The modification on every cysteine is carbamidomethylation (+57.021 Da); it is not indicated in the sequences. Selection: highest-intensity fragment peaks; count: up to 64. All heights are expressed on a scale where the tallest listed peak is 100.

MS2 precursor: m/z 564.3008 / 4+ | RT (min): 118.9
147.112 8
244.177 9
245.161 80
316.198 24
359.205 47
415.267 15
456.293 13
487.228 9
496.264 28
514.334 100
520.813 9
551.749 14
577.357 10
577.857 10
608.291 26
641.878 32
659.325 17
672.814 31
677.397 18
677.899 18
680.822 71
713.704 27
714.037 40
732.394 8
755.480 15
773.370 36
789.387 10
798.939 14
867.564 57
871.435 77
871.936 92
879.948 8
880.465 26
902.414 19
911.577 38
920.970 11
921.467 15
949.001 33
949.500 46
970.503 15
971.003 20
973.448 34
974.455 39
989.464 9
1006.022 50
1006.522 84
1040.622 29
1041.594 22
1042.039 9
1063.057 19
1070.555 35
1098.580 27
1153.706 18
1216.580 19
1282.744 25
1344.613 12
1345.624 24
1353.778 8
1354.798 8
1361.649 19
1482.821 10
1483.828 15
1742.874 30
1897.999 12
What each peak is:
* 147.11 = y1
* 244.18 = z2
* 245.16 = c2
* 316.20 = c3
* 359.21 = z3
* 415.27 = c4
* 456.29 = c9²⁺
* 487.23 = z8²⁺
* 496.26 = z4
* 514.33 = c5
* 520.81 = c10²⁺
* 551.75 = z9²⁺
* 577.36 = c11²⁺
* 577.86 = c11²⁺ isotope
* 608.29 = z10²⁺
* 641.88 = c12²⁺
* 659.33 = z5
* 672.81 = z11²⁺
* 677.40 = c13²⁺
* 677.90 = c13²⁺ isotope
* 713.70 = z19³⁺
* 714.04 = z19³⁺ isotope
* 755.48 = c8
* 773.37 = z6
* 789.39 = y6
* 798.94 = c15²⁺
* 871.44 = z15²⁺
* 871.94 = z15²⁺ isotope
* 880.47 = c16²⁺
* 902.41 = z7
* 911.58 = c9
* 920.97 = z16²⁺
* 921.47 = z16²⁺ isotope
* 949.00 = c17²⁺
* 949.50 = c17²⁺ isotope
* 970.50 = z17²⁺
* 971.00 = z17²⁺ isotope
* 973.45 = z8
* 974.46 = z8+H
* 989.46 = y8
* 1006.02 = z18²⁺
* 1006.52 = c18²⁺
* 1040.62 = c10
* 1063.06 = c19²⁺
* 1153.71 = c11
* 1216.58 = z10+H
* 1282.74 = c12
* 1344.61 = z11
* 1345.62 = z11+H
* 1353.78 = c13
* 1482.82 = c14
* 1483.83 = c14 isotope
* 1742.87 = z15+H
Sequences that fit: {"VQAVVAVARELEAENYHDIK": "very strong"}
Error: -0.6 ppm
Explained intensity: 84%
Backbone bonds with an ion: 17 of 19
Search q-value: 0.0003
Source protein: Spectrin beta chain, non-erythrocytic 1 (Sptbn1, Q62261)
Protein positions: 478-497
Species: Mus musculus
Precursor neutral mass: 2253.174 Da

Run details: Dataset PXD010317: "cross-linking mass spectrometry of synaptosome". organism=Mus musculus. Digested with trypsin. Note that the data were acquired on LTQ Orbitrap Elite with ETD fragmentation.